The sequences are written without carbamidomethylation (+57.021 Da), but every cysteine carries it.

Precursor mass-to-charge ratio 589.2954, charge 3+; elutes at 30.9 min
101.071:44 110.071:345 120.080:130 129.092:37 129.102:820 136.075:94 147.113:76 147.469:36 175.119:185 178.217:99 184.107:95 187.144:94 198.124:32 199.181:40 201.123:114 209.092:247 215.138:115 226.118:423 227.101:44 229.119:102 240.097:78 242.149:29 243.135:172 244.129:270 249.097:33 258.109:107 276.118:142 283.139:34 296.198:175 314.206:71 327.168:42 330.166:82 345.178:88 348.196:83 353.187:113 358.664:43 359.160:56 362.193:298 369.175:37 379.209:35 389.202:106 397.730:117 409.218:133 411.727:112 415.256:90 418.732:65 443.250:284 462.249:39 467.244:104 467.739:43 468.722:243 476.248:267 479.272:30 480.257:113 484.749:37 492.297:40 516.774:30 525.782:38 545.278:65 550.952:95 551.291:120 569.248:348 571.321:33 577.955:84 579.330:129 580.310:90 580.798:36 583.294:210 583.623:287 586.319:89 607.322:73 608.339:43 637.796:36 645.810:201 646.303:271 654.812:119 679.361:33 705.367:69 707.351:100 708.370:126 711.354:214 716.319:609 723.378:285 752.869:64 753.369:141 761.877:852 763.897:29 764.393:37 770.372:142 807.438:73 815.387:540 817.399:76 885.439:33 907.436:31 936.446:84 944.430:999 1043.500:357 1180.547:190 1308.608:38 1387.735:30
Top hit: DKTIQHVEVFCYAR
Certainty: confident
Could also be: none in contention
PTMs: only the fixed ones
Elemental formula: C78H120N22O23S
Calculated mass: 1764.8617 Da
Precursor mass error: +1.5 ppm
Intensity explained: 66%
Order not fixed by the main ion series: Y12-A13
Peak labels:
ion	m/z
y1	175.119
y3	409.218
y4	569.248
y5	716.319
y5²⁺	358.664
y6	815.387
y7	944.430
y8	1043.500
y9	1180.547
y10	1308.608
y10²⁺	654.812
y11²⁺	711.354
y12²⁺	761.877
y13³⁺	550.952
b2	244.129
b3	345.178
b5	586.319
b6	723.378
b6²⁺	362.193
b7²⁺	411.727
b8²⁺	476.248
b9²⁺	525.782
y10-H2O²⁺	645.810
y10-NH3²⁺	646.303
y12-H2O²⁺	752.869
y12-NH3²⁺	753.369
b2-H2O	226.118
b2-NH3	227.101
b3-H2O	327.168
b6-H2O	705.367
b6-H2O²⁺	353.187
b8-H2O²⁺	467.244
b8-NH3²⁺	467.739
b9-H2O²⁺	516.774
p-H2O³⁺	583.294
p-NH3³⁺	583.623
internal TI-CO	187.144
internal VE-CO	201.123
internal TI	215.138
internal VE	229.119
internal IQ	242.149
internal IQH	379.209
internal TIQH	480.257
immonium Q	101.071
immonium H	110.071
immonium F	120.080
immonium Y	136.075
y13³⁺ M+1	551.291

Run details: Recorded for this sample: run type: standard; material: synthetic tryptic peptide pool. Spectra were recorded on Orbitrap Fusion ETD using HCD fragmentation. Origin: chemical peptide synthesis.